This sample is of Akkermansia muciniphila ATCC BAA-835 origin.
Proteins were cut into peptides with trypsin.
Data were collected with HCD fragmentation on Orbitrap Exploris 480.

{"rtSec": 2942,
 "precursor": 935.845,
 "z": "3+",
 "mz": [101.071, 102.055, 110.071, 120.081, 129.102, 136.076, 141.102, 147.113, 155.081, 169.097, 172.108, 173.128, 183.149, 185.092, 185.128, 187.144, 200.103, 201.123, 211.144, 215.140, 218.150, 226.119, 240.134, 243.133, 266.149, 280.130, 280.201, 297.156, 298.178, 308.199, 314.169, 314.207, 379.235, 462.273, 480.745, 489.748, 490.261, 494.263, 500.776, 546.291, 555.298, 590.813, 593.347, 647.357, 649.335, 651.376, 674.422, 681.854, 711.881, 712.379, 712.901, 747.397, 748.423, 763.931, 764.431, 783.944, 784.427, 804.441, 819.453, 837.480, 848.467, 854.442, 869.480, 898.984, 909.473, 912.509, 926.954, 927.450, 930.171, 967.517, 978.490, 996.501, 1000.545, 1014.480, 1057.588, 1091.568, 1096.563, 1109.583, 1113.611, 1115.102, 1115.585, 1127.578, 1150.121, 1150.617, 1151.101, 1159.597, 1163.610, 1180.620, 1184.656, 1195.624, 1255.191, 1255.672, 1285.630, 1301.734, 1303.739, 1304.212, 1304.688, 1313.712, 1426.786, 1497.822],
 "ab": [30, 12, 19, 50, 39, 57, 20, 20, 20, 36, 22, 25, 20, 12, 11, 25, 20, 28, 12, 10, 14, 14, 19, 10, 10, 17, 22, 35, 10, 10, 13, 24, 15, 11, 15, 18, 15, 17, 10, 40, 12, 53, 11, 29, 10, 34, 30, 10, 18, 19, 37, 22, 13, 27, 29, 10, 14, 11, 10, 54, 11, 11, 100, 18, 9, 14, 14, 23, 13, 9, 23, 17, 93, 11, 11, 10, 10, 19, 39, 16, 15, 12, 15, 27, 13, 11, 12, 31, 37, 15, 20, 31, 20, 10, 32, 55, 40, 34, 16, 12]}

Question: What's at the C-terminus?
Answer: That is lysine (K).

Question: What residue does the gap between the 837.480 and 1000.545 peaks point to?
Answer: Subtraction gives 163.065, which matches the residue mass of tyrosine (Y) (163.063).

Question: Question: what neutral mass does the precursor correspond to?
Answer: 2804.513 Da [(m/z − 1.00728) × 3].

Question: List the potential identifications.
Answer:
#1 QAPPIADLSNTSLALEAIYYSQKLAK - 0.99

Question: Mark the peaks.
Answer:
y1	147.113
y2	218.150
y6	674.422
y7	837.480
y8	1000.545
y8²⁺	500.776
y9	1113.611
y10	1184.656
y11	1313.712
y12	1426.786
y13	1497.822
y21²⁺	1150.121
y23²⁺	1255.191
b2	200.103
b3	297.156
y1-H2O	129.102
y2-NH3	201.123
y3-NH3	314.207
b3-NH3	280.130
b5-NH3	490.261
a1	101.071
a2	172.108
parent-NH3³⁺	930.171
internal APP	266.149
internal PPI	308.199
internal ALE	314.169
internal APPI	379.235
internal PPIAD	494.263
Imm-E	102.055
Imm-Y	136.076
y21²⁺+i	1150.617

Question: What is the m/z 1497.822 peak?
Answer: That's y13 at m/z 1497.822, in other words the last 13 residues (ALEAIYYSQKLAK), charge 1+.

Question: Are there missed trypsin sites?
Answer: Number missed: 1, directly after K23.

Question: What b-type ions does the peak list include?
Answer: b2 and b3.

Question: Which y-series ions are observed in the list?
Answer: y1, y2, y6, y7, y8, y9, y10, y11, y12, y13, y21 and y23.